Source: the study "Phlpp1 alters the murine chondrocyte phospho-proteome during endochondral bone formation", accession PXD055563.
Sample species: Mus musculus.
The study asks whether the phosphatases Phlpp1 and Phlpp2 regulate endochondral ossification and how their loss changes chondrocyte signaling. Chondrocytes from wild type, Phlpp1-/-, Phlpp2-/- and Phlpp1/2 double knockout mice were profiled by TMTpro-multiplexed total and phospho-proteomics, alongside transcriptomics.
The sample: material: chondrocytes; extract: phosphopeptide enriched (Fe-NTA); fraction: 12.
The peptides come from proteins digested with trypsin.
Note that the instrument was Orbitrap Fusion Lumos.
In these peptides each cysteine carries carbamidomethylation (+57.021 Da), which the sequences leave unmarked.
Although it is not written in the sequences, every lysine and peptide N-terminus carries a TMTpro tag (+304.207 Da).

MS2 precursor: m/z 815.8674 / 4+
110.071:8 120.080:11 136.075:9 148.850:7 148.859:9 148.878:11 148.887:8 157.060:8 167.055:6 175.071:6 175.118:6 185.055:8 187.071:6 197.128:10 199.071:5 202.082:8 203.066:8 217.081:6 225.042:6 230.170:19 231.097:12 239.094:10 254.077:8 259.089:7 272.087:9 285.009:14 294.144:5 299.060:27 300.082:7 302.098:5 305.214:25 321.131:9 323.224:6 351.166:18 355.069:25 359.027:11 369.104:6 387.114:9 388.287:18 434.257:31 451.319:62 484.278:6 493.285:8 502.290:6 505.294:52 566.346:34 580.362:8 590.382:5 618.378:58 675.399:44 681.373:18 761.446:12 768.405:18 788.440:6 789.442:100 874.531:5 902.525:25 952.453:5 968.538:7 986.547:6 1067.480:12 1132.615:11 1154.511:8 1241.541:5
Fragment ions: 451.319 = y1 +K, 566.346 = y2 +D, 681.373 = y3 +D, 768.405 = y4 +S, 434.257 = b1 +E, 505.294 = b2 +A, 618.378 = b3 +L, 675.399 = b4 +G, 789.442 = b5 +N, 902.525 = b6 +L, 1132.615 = b8 +TE, 952.453 = y6-H3PO4, 1067.480 = y7-H3PO4, 1154.511 = y8-H3PO4, 1241.541 = y9-H3PO4, 986.547 = b7-NH3, 590.382 = a3, 761.446 = a5, 874.531 = a6, 157.060 = internal SS-H2O, 175.071 = internal SS, 185.055 = internal SD-H2O, 187.071 = internal GE, 199.071 = internal ES-H2O, 202.082 = internal NS, 203.066 = internal SD, 217.081 = internal ES, 231.097 = internal TE, 302.098 = internal DGE, 305.214 = intact tag
ID: EALGNLTELNSSDGESSSDS[Phospho]DSDDK
Confidence: highly likely
Other possibilities: EALGNLTELNSSDGESSS[Phospho]DSDSDDK, less likely
The doubt is over which residue is modified.
Error: +0.6 ppm
Bonds covered: 11 of 24
Protein match: Small ribosomal subunit protein mS39 (Ptcd3, Q14C51)
Location: 661-685
Organism: Mus musculus
Neutral mass: 3259.440 Da